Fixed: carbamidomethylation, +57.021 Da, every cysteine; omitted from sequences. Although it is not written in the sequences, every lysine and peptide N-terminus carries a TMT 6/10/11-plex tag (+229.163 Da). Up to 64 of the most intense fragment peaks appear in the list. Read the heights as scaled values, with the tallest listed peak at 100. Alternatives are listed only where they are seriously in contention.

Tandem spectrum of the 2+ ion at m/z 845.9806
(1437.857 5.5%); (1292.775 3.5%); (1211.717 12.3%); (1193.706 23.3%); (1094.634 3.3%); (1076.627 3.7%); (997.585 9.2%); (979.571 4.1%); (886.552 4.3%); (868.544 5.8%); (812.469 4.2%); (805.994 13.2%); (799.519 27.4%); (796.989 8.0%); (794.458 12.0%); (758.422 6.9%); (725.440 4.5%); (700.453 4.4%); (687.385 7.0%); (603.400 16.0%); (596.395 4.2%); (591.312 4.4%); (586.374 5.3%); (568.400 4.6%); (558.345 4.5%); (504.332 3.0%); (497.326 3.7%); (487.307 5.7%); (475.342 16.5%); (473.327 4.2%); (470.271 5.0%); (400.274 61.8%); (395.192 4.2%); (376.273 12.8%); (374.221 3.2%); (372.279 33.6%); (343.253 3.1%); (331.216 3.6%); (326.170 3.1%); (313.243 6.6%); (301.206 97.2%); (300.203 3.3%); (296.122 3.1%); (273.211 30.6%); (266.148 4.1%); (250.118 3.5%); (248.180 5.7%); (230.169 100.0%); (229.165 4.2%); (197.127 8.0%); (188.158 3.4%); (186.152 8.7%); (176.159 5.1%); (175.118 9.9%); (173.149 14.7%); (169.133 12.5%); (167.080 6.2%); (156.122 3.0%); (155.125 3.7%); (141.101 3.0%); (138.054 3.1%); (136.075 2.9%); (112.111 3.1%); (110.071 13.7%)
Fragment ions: 475.342 [y2+ +KV], 603.400 [y3+ +Q], 799.519 [y5+ +PV], 301.206 [b1+ +A], 400.274 [b2+ +V], 497.326 [b3+ +P], 596.395 [b4+ +V], 725.440 [b5+ +E], 586.374 [y3-NH3+], 868.544 [y6-H3PO4+], 997.585 [y7-H3PO4+], 1193.706 [y9-H3PO4+], 1292.775 [y10-H3PO4+], 794.458 [b6-H3PO4+], 273.211 [a1+], 372.279 [a2+], 568.400 [a4+], 796.989 [parent-H3PO4++], 169.133 [internal VP-CO], 197.127 [internal VP], 326.170 [internal PVE], 230.169 [tag ion]
Proposed peptide: AVPVES[+79.9663]PVQKV
How sure: almost certain, 99%
Next best: none close
Chemical formula: C68[13C]8H130N15[15N]2O23P
Precursor mass error: -0.3 ppm
Share of listed intensity explained: 68%
Bonds covered: 8 of 10
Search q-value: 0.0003
Protein match: Adenosine 3'-phospho 5'-phosphosulfate transporter 1 (SLC35B2, Q8TB61)

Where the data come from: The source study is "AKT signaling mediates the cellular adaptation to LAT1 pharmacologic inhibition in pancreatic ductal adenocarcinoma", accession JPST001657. Species: Homo sapiens. The sample was digested using trypsin. The measurements were made on Q Exactive.